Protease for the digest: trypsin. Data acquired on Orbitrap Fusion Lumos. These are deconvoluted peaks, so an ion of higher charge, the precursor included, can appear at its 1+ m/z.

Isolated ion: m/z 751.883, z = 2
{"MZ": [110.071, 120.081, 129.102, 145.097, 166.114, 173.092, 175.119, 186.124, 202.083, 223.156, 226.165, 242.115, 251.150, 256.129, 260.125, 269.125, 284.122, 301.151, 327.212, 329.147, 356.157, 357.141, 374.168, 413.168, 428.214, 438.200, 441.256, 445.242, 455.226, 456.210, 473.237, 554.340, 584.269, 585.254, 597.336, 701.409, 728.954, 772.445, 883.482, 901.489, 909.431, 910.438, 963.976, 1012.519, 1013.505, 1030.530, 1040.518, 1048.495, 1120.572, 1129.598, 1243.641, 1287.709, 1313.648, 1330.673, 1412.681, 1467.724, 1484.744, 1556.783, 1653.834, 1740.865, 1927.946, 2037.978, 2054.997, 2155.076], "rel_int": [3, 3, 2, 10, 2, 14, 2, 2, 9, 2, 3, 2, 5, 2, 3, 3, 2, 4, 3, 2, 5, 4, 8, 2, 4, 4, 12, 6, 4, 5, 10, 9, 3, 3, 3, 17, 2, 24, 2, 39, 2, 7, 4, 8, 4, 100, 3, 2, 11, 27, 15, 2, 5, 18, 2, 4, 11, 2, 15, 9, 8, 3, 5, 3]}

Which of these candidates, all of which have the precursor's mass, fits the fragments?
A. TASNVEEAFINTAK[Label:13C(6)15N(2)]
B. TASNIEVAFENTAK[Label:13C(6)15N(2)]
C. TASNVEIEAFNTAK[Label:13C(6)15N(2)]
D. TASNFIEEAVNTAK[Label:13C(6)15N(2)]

Answer: A
The b and y ions that match come to 15 for A, 9 for B, 12 for C and 9 for D.

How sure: 0.99
Labelled peaks:
120.081,imm(F)
145.097,a2
173.092,b2
202.083,internal SN
226.165,y2
242.115,b3-H2O
260.125,b3
301.151,internal SNV
327.212,y3
356.157,b4-H2O
357.141,b4-NH3
374.168,b4
441.256,y4
445.242,a5
455.226,b5-H2O
456.210,b5-NH3
473.237,b5
554.340,y5
584.269,b6-H2O
585.254,b6-NH3
701.409,y6
772.445,y7
883.482,y8-H2O
901.489,y8
1012.519,y9-H2O
1013.505,y9-NH3
1030.530,y9
1129.598,y10
1243.641,y11
1313.648,y12-NH3
1330.673,y12